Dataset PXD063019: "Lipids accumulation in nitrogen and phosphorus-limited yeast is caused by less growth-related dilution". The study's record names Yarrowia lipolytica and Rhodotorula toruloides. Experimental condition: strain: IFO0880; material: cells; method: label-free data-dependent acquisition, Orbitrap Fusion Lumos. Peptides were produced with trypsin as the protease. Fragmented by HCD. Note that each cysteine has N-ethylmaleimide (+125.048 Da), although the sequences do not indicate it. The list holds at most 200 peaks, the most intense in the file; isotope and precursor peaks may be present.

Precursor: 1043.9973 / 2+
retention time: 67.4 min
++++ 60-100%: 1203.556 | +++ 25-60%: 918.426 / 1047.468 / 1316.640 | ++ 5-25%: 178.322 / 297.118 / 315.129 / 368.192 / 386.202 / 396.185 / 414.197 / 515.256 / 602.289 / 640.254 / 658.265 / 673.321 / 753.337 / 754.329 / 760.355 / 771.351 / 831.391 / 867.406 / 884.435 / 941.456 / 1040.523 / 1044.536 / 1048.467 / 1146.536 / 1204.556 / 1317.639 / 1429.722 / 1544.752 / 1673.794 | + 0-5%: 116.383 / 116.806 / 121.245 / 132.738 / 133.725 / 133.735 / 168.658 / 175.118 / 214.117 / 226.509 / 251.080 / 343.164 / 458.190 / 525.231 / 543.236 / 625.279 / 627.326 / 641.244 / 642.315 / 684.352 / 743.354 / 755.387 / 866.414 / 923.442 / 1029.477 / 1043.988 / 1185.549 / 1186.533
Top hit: EANVEDLLGVESASASPNER (0.99)
Modified residues: none
Precursor error: -0.7 ppm
Cleavages seen: 15 of 19
Measured neutral mass: 2085.980 Da
Stretches of unproven order: E1-N3, P17-E19
Labelled peaks: 175.118 y1+ | 515.256 y4+ | 602.289 y5+ | 673.321 y6+ | 760.355 y7+ | 831.391 y8+ | 918.426 y9+ | 1047.468 y10+ | 1146.536 y11+ | 1203.556 y12+ | 1316.640 y13+ | 1429.722 y14+ | 1544.752 y15+ | 1673.794 y16+ | 315.129 b3+ | 414.197 b4+ | 543.236 b5+ | 658.265 b6+ | 771.351 b7+ | 884.435 b8+ | 941.456 b9+ | 1040.523 b10+ | 1185.549 y12-H2O+ | 1186.533 y12-NH3+ | 297.118 b3-H2O+ | 396.185 b4-H2O+ | 525.231 b5-H2O+ | 640.254 b6-H2O+ | 641.244 b6-NH3+ | 753.337 b7-H2O+ | 754.329 b7-NH3+ | 867.406 b8-NH3+ | 923.442 b9-H2O+ | 386.202 a4+ | 743.354 a7+ | 1043.988 precursor++ | 214.117 int NV | 458.190 int NVED | 1048.467 y10+ 13C | 1204.556 y12+ 13C | 1317.639 y13+ 13C